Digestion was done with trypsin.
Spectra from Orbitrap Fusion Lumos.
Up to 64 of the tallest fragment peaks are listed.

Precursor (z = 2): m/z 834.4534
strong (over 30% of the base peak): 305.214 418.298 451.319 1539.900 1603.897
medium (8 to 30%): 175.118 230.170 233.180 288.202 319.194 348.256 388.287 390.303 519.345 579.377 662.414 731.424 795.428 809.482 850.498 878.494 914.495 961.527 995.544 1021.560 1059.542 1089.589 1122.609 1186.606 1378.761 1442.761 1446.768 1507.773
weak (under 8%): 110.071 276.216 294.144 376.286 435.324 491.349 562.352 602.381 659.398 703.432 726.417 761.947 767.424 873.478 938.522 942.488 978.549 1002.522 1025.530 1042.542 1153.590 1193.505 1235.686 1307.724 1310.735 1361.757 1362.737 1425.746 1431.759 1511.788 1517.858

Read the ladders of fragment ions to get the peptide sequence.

The 2+ precursor at m/z 834.4534 corresponds to a neutral mass of 1666.892 Da.

Start at 19.018 (water plus a proton) and follow the y series from the C-terminus:
y1 451.319: +432.301 = K(+304.21)
y2 579.377: +128.058 = Q
y3 726.417: +147.040 = M(+15.99)
y4 873.478: +147.061 = F
y5 1002.522: +129.044 = E
The gap from the last y ion to the whole peptide (MH+) is 665.38, which corresponds to a gap of unknown composition

From a start of one proton (1.007), the b ions read from the N-terminal end:
b1 418.298: +417.291 = L/I with the terminal +304.21
b2 519.345: +101.047 = T
b4 795.428: +276.083 = a gap that fits E + M(+15.99) (order open)
b5 942.488: +147.060 = F
What remains between the final b ion and the whole peptide (MH+, less water)? 707.40 = a gap of unknown composition

Between the cleavages of b 519.345 and y 1002.522, by the precursor mass: 147.04 = M(+15.99)

It matches (tmtpro)-LTM(ox)EFM(ox)QK(tmtpro), which is 1666.892 Da by calculation. Telling L from I takes more than these masses.

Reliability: 99%
Peak assignments: 451.319 y(1); 579.377 y(2); 726.417 y(3); 873.478 y(4); 1002.522 y(5); 418.298 b(1); 519.345 b(2); 795.428 b(4); 942.488 b(5); 562.352 y(2)-NH3; 662.414 y(3)-CH4SO; 809.482 y(4)-CH4SO; 938.522 y(5)-CH4SO; 1186.606 y(7)-CH4SO; 602.381 b(3)-CH4SO; 731.424 b(4)-CH4SO; 878.494 b(5)-CH4SO; 1025.530 b(6)-CH4SO; 1153.590 b(7)-CH4SO; 390.303 a(1); 491.349 a(2); 767.424 a(4); 914.495 a(5); 305.214 tag ion